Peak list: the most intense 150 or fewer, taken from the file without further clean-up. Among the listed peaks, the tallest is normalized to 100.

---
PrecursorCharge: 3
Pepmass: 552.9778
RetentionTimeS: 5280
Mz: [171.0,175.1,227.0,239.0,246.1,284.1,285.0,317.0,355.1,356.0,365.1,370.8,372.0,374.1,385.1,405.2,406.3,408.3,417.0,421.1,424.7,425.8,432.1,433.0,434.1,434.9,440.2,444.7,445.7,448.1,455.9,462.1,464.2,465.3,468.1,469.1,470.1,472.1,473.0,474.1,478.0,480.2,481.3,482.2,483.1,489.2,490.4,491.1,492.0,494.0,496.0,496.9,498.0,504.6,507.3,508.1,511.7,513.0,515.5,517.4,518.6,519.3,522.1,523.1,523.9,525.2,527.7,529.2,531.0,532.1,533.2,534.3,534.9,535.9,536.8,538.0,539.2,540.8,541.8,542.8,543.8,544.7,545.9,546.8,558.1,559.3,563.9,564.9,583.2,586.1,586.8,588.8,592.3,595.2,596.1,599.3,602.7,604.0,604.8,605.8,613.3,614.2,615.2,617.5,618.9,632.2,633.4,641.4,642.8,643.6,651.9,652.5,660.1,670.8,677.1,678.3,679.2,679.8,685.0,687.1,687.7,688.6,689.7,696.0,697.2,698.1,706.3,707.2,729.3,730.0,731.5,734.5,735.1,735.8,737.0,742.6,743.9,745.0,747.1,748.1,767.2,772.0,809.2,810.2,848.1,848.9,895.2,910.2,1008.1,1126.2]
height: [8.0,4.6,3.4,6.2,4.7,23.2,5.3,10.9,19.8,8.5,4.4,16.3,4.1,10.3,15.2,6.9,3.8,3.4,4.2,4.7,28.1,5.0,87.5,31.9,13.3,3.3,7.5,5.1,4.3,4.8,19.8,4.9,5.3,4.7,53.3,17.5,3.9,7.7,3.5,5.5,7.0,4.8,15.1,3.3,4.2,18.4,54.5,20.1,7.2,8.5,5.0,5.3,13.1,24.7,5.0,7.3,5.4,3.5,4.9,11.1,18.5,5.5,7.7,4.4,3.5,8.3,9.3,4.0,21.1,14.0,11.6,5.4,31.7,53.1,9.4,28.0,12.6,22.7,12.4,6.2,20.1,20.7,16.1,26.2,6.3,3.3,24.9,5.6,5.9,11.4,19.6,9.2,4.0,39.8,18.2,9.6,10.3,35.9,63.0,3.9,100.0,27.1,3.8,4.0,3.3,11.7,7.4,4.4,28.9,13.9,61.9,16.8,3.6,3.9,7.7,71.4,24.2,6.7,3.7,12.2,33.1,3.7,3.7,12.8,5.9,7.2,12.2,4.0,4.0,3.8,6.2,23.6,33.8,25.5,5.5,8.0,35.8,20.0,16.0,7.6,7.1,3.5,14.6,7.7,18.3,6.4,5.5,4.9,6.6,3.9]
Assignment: GLIAIDLLTDTVDAAR (prob. 99%)
Modified residues: none | Share of listed intensity explained: 34% | Bond coverage: 13 of 15 | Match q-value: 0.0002 | Order not fixed by the main ion series: G1-L2, D13-A14
What each peak is: b_12++ at 613.3; y_4 at 432.1; b_7-H2O or y_13-H2O++ at 678.3; y_12++ at 651.9; b_5 at 468.1; y_11++ at 595.2; y_14++ at 743.9; y_13++ at 687.7; y_4 iso1 at 433.0; y_8++ at 424.7; y_10++ at 538.0; b_11++ at 563.9; b_3 at 284.1; b_4 at 355.1; b_9++ at 455.9; b_5 iso1 at 469.1; y_9++ at 481.3; y_6 at 632.2; y_6++ or y_3 at 317.0; y_2 at 246.1; y_1 at 175.1

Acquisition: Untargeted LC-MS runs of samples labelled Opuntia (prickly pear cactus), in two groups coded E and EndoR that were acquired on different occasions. The peptides result from digestion with trypsin. Which fragmentation method? CID. Fragment tolerance: 0.5 m/z.